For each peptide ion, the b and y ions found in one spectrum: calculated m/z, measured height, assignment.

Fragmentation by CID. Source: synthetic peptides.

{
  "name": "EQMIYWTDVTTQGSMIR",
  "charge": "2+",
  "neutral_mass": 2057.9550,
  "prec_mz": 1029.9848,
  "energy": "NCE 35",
  "ions": [
  {"productMz": 389.15, "i": 16, "ion": "b3"},
  {"productMz": 419.24, "i": 12, "ion": "y3"},
  {"productMz": 447.23, "i": 4, "ion": "y8++"},
  {"productMz": 496.76, "i": 1, "ion": "y9++"},
  {"productMz": 502.23, "i": 10, "ion": "b4"},
  {"productMz": 506.28, "i": 10, "ion": "y4"},
  {"productMz": 554.28, "i": 4, "ion": "y10++"},
  {"productMz": 563.30, "i": 37, "ion": "y5"},
  {"productMz": 604.80, "i": 12, "ion": "y11++"},
  {"productMz": 665.30, "i": 13, "ion": "b5"},
  {"productMz": 691.36, "i": 30, "ion": "y6"},
  {"productMz": 697.84, "i": 18, "ion": "y12++"},
  {"productMz": 779.37, "i": 7, "ion": "y13++"},
  {"productMz": 792.40, "i": 52, "ion": "y7"},
  {"productMz": 835.91, "i": 4, "ion": "y14++"},
  {"productMz": 851.38, "i": 25, "ion": "b6"},
  {"productMz": 893.45, "i": 100, "ion": "y8"},
  {"productMz": 901.43, "i": 18, "ion": "y15++"},
  {"productMz": 952.42, "i": 16, "ion": "b7"},
  {"productMz": 965.46, "i": 22, "ion": "y16++"},
  {"productMz": 992.52, "i": 24, "ion": "y9"},
  {"productMz": 1067.45, "i": 6, "ion": "b8"},
  {"productMz": 1107.55, "i": 49, "ion": "y10"},
  {"productMz": 1166.52, "i": 27, "ion": "b9"},
  {"productMz": 1208.59, "i": 78, "ion": "y11"},
  {"productMz": 1267.57, "i": 9, "ion": "b10"},
  {"productMz": 1368.61, "i": 4, "ion": "b11"},
  {"productMz": 1394.67, "i": 82, "ion": "y12"},
  {"productMz": 1496.67, "i": 15, "ion": "b12"},
  {"productMz": 1553.69, "i": 4, "ion": "b13"},
  {"productMz": 1557.74, "i": 54, "ion": "y13"},
  {"productMz": 1640.73, "i": 4, "ion": "b14"},
  {"productMz": 1670.82, "i": 7, "ion": "y14"},
  {"productMz": 1771.77, "i": 4, "ion": "b15"},
  {"productMz": 1801.86, "i": 4, "ion": "y15"},
  {"productMz": 1884.85, "i": 6, "ion": "b16"}
]
}

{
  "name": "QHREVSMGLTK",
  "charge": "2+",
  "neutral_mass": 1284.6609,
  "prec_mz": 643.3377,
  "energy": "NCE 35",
  "ions": [
  {"productMz": 248.16, "i": 43, "ion": "y2"},
  {"productMz": 418.27, "i": 29, "ion": "y4"},
  {"productMz": 463.22, "i": 14, "ion": "b8++"},
  {"productMz": 510.78, "i": 43, "ion": "y9++"},
  {"productMz": 519.76, "i": 43, "ion": "b9++"},
  {"productMz": 570.28, "i": 100, "ion": "b10++"},
  {"productMz": 579.31, "i": 29, "ion": "y10++"},
  {"productMz": 636.34, "i": 43, "ion": "y6"},
  {"productMz": 868.41, "i": 14, "ion": "b7"},
  {"productMz": 925.43, "i": 14, "ion": "b8"},
  {"productMz": 1020.55, "i": 29, "ion": "y9"},
  {"productMz": 1038.51, "i": 71, "ion": "b9"},
  {"productMz": 1139.56, "i": 29, "ion": "b10"}
]
}

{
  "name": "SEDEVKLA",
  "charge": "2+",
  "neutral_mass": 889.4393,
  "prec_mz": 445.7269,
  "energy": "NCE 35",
  "ions": [
  {"productMz": 203.14, "i": 13, "ion": "y2"},
  {"productMz": 215.65, "i": 2, "ion": "y4++"},
  {"productMz": 217.08, "i": 44, "ion": "b2"},
  {"productMz": 331.23, "i": 21, "ion": "y3"},
  {"productMz": 332.11, "i": 15, "ion": "b3"},
  {"productMz": 337.69, "i": 2, "ion": "y6++"},
  {"productMz": 344.66, "i": 4, "ion": "b6++"},
  {"productMz": 401.20, "i": 15, "ion": "b7++"},
  {"productMz": 402.21, "i": 2, "ion": "y7++"},
  {"productMz": 430.30, "i": 18, "ion": "y4"},
  {"productMz": 461.15, "i": 8, "ion": "b4"},
  {"productMz": 559.34, "i": 13, "ion": "y5"},
  {"productMz": 560.22, "i": 24, "ion": "b5"},
  {"productMz": 674.37, "i": 100, "ion": "y6"},
  {"productMz": 688.31, "i": 17, "ion": "b6"},
  {"productMz": 801.40, "i": 19, "ion": "b7"}
]
}

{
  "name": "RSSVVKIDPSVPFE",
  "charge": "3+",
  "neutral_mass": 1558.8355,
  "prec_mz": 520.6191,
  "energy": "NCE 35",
  "ions": [
  {"productMz": 392.18, "i": 37, "ion": "y3"},
  {"productMz": 443.26, "i": 2, "ion": "b8++"},
  {"productMz": 529.31, "i": 2, "ion": "b5"},
  {"productMz": 584.84, "i": 100, "ion": "b11++"},
  {"productMz": 706.90, "i": 15, "ion": "b13++"}
]
}

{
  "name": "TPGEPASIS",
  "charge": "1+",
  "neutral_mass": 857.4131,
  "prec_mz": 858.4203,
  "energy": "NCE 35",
  "ions": [
  {"productMz": 256.13, "i": 3, "ion": "b3"},
  {"productMz": 385.17, "i": 10, "ion": "b4"},
  {"productMz": 474.26, "i": 75, "ion": "y5"},
  {"productMz": 482.22, "i": 1, "ion": "b5"},
  {"productMz": 553.26, "i": 16, "ion": "b6"},
  {"productMz": 603.30, "i": 3, "ion": "y6"},
  {"productMz": 640.29, "i": 14, "ion": "b7"},
  {"productMz": 660.32, "i": 3, "ion": "y7"},
  {"productMz": 753.38, "i": 100, "ion": "b8"},
  {"productMz": 757.37, "i": 11, "ion": "y8"}
]
}

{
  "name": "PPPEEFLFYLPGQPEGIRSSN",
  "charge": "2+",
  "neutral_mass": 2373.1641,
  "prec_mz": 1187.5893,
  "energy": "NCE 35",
  "ions": [
  {"productMz": 421.21, "i": 7, "ion": "b4"},
  {"productMz": 550.25, "i": 11, "ion": "b5"},
  {"productMz": 633.33, "i": 7, "ion": "y6"},
  {"productMz": 697.32, "i": 6, "ion": "b6"},
  {"productMz": 782.89, "i": 5, "ion": "y14++"},
  {"productMz": 810.40, "i": 10, "ion": "b7"},
  {"productMz": 859.43, "i": 22, "ion": "y8"},
  {"productMz": 957.47, "i": 16, "ion": "b8"},
  {"productMz": 987.49, "i": 2, "ion": "y9"},
  {"productMz": 1034.53, "i": 3, "ion": "b18++"},
  {"productMz": 1042.01, "i": 2, "ion": "y18++"},
  {"productMz": 1044.51, "i": 6, "ion": "y10"},
  {"productMz": 1078.05, "i": 2, "ion": "b19++"},
  {"productMz": 1090.54, "i": 5, "ion": "y19++"},
  {"productMz": 1120.54, "i": 23, "ion": "b9"},
  {"productMz": 1121.56, "i": 20, "ion": "b20++"},
  {"productMz": 1139.06, "i": 47, "ion": "y20++"},
  {"productMz": 1141.56, "i": 100, "ion": "y11"},
  {"productMz": 1233.62, "i": 44, "ion": "b10"},
  {"productMz": 1254.64, "i": 23, "ion": "y12"},
  {"productMz": 1330.67, "i": 9, "ion": "b11"},
  {"productMz": 1387.69, "i": 1, "ion": "b12"},
  {"productMz": 1417.71, "i": 20, "ion": "y13"},
  {"productMz": 1515.75, "i": 8, "ion": "b13"},
  {"productMz": 1564.78, "i": 18, "ion": "y14"},
  {"productMz": 1677.86, "i": 5, "ion": "y15"},
  {"productMz": 1741.85, "i": 3, "ion": "b15"},
  {"productMz": 1824.93, "i": 4, "ion": "y16"},
  {"productMz": 1953.97, "i": 1, "ion": "y17"}
]
}

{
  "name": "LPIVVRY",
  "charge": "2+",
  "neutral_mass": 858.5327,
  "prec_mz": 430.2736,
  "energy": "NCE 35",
  "ions": [
  {"productMz": 182.08, "i": 1, "ion": "y1"},
  {"productMz": 211.14, "i": 13, "ion": "b2"},
  {"productMz": 324.23, "i": 6, "ion": "b3"},
  {"productMz": 325.21, "i": 8, "ion": "y5++"},
  {"productMz": 338.18, "i": 2, "ion": "y2"},
  {"productMz": 339.74, "i": 7, "ion": "b6++"},
  {"productMz": 373.73, "i": 100, "ion": "y6++"},
  {"productMz": 423.30, "i": 4, "ion": "b4"},
  {"productMz": 437.25, "i": 13, "ion": "y3"},
  {"productMz": 536.32, "i": 22, "ion": "y4"},
  {"productMz": 649.40, "i": 32, "ion": "y5"},
  {"productMz": 678.47, "i": 2, "ion": "b6"},
  {"productMz": 746.46, "i": 8, "ion": "y6"}
]
}

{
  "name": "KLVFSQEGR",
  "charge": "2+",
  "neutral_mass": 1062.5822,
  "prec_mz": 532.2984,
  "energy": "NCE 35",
  "ions": [
  {"productMz": 175.12, "i": 5, "ion": "y1"},
  {"productMz": 232.14, "i": 15, "ion": "y2"},
  {"productMz": 242.19, "i": 7, "ion": "b2"},
  {"productMz": 288.18, "i": 7, "ion": "b5++"},
  {"productMz": 341.25, "i": 11, "ion": "b3"},
  {"productMz": 361.18, "i": 3, "ion": "y3"},
  {"productMz": 362.17, "i": 2, "ion": "y6++"},
  {"productMz": 411.71, "i": 1, "ion": "y7++"},
  {"productMz": 416.73, "i": 2, "ion": "b7++"},
  {"productMz": 445.24, "i": 1, "ion": "b8++"},
  {"productMz": 468.25, "i": 3, "ion": "y8++"},
  {"productMz": 488.32, "i": 14, "ion": "b4"},
  {"productMz": 489.24, "i": 11, "ion": "y4"},
  {"productMz": 575.36, "i": 4, "ion": "b5"},
  {"productMz": 576.27, "i": 32, "ion": "y5"},
  {"productMz": 703.41, "i": 2, "ion": "b6"},
  {"productMz": 723.34, "i": 77, "ion": "y6"},
  {"productMz": 822.41, "i": 100, "ion": "y7"},
  {"productMz": 832.46, "i": 16, "ion": "b7"},
  {"productMz": 889.48, "i": 5, "ion": "b8"},
  {"productMz": 935.49, "i": 55, "ion": "y8"}
]
}

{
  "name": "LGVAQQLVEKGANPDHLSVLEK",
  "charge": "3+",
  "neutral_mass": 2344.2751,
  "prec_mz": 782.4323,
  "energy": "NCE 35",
  "ions": [
  {"productMz": 270.18, "i": 6, "ion": "b3"},
  {"productMz": 276.16, "i": 2, "ion": "y2"},
  {"productMz": 341.22, "i": 8, "ion": "b4"},
  {"productMz": 389.24, "i": 8, "ion": "y3"},
  {"productMz": 413.25, "i": 15, "ion": "y7++"},
  {"productMz": 469.28, "i": 8, "ion": "b5"},
  {"productMz": 470.76, "i": 5, "ion": "y8++"},
  {"productMz": 488.31, "i": 4, "ion": "y4"},
  {"productMz": 519.28, "i": 34, "ion": "y9++"},
  {"productMz": 562.33, "i": 6, "ion": "b11++"},
  {"productMz": 575.34, "i": 16, "ion": "y5"},
  {"productMz": 576.31, "i": 20, "ion": "y10++"},
  {"productMz": 597.34, "i": 12, "ion": "b6"},
  {"productMz": 611.82, "i": 6, "ion": "y11++"},
  {"productMz": 640.34, "i": 18, "ion": "y12++"},
  {"productMz": 654.87, "i": 13, "ion": "b13++"},
  {"productMz": 688.42, "i": 17, "ion": "y6"},
  {"productMz": 703.39, "i": 4, "ion": "b14++"},
  {"productMz": 704.38, "i": 41, "ion": "y13++"},
  {"productMz": 710.42, "i": 15, "ion": "b7"},
  {"productMz": 760.91, "i": 9, "ion": "b15++"},
  {"productMz": 768.90, "i": 24, "ion": "y14++"},
  {"productMz": 809.49, "i": 20, "ion": "b8"},
  {"productMz": 818.44, "i": 42, "ion": "y15++"},
  {"productMz": 825.48, "i": 25, "ion": "y7"},
  {"productMz": 829.44, "i": 12, "ion": "b16++"},
  {"productMz": 874.98, "i": 61, "ion": "y16++"},
  {"productMz": 885.98, "i": 11, "ion": "b17++"},
  {"productMz": 929.49, "i": 12, "ion": "b18++"},
  {"productMz": 938.53, "i": 40, "ion": "b9"},
  {"productMz": 940.51, "i": 14, "ion": "y8"},
  {"productMz": 979.03, "i": 10, "ion": "b19++"},
  {"productMz": 1003.04, "i": 49, "ion": "y18++"},
  {"productMz": 1035.57, "i": 19, "ion": "b20++"},
  {"productMz": 1037.56, "i": 53, "ion": "y9"},
  {"productMz": 1038.56, "i": 100, "ion": "y19++"},
  {"productMz": 1066.63, "i": 7, "ion": "b10"},
  {"productMz": 1088.09, "i": 5, "ion": "y20++"},
  {"productMz": 1100.09, "i": 31, "ion": "b21++"},
  {"productMz": 1116.60, "i": 13, "ion": "y21++"},
  {"productMz": 1123.65, "i": 5, "ion": "b11"},
  {"productMz": 1151.61, "i": 12, "ion": "y10"},
  {"productMz": 1194.68, "i": 10, "ion": "b12"},
  {"productMz": 1222.64, "i": 3, "ion": "y11"},
  {"productMz": 1279.66, "i": 10, "ion": "y12"},
  {"productMz": 1308.73, "i": 18, "ion": "b13"},
  {"productMz": 1407.76, "i": 2, "ion": "y13"},
  {"productMz": 1520.81, "i": 3, "ion": "b15"}
]
}

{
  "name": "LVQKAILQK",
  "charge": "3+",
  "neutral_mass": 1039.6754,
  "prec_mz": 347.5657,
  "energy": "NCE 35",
  "ions": [
  {"productMz": 147.11, "i": 3, "ion": "y1"},
  {"productMz": 213.16, "i": 33, "ion": "b2"},
  {"productMz": 251.17, "i": 1, "ion": "y4++"},
  {"productMz": 270.68, "i": 4, "ion": "b5++"},
  {"productMz": 275.17, "i": 3, "ion": "y2"},
  {"productMz": 286.69, "i": 3, "ion": "y5++"},
  {"productMz": 327.22, "i": 7, "ion": "b6++"},
  {"productMz": 341.22, "i": 32, "ion": "b3"},
  {"productMz": 388.26, "i": 22, "ion": "y3"},
  {"productMz": 414.77, "i": 100, "ion": "y7++"},
  {"productMz": 464.30, "i": 58, "ion": "y8++"},
  {"productMz": 469.31, "i": 3, "ion": "b4"},
  {"productMz": 501.34, "i": 5, "ion": "y4"},
  {"productMz": 540.35, "i": 3, "ion": "b5"},
  {"productMz": 572.38, "i": 4, "ion": "y5"},
  {"productMz": 653.43, "i": 1, "ion": "b6"},
  {"productMz": 700.47, "i": 1, "ion": "y6"}
]
}

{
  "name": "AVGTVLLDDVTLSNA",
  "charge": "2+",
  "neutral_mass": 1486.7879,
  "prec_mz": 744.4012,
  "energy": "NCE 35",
  "ions": [
  {"productMz": 228.13, "i": 2, "ion": "b3"},
  {"productMz": 291.13, "i": 40, "ion": "y3"},
  {"productMz": 329.18, "i": 8, "ion": "b4"},
  {"productMz": 404.21, "i": 19, "ion": "y4"},
  {"productMz": 428.25, "i": 19, "ion": "b5"},
  {"productMz": 505.26, "i": 46, "ion": "y5"},
  {"productMz": 541.33, "i": 38, "ion": "b6"},
  {"productMz": 604.33, "i": 10, "ion": "y6"},
  {"productMz": 654.42, "i": 85, "ion": "b7"},
  {"productMz": 719.36, "i": 23, "ion": "y7"},
  {"productMz": 769.45, "i": 23, "ion": "b8"},
  {"productMz": 834.38, "i": 67, "ion": "y8"},
  {"productMz": 884.47, "i": 25, "ion": "b9"},
  {"productMz": 947.47, "i": 38, "ion": "y9"},
  {"productMz": 983.54, "i": 73, "ion": "b10"},
  {"productMz": 1060.55, "i": 31, "ion": "y10"},
  {"productMz": 1084.59, "i": 52, "ion": "b11"},
  {"productMz": 1159.62, "i": 6, "ion": "y11"},
  {"productMz": 1197.67, "i": 100, "ion": "b12"},
  {"productMz": 1260.67, "i": 2, "ion": "y12"},
  {"productMz": 1284.70, "i": 40, "ion": "b13"}
]
}

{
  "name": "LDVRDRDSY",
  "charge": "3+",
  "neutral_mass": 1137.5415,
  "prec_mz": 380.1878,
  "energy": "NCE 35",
  "ions": [
  {"productMz": 182.08, "i": 2, "ion": "y1"},
  {"productMz": 229.12, "i": 6, "ion": "b2"},
  {"productMz": 269.11, "i": 1, "ion": "y2"},
  {"productMz": 406.19, "i": 2, "ion": "y6++"},
  {"productMz": 435.73, "i": 3, "ion": "b7++"},
  {"productMz": 455.72, "i": 40, "ion": "y7++"},
  {"productMz": 479.24, "i": 10, "ion": "b8++"},
  {"productMz": 513.24, "i": 100, "ion": "y8++"}
]
}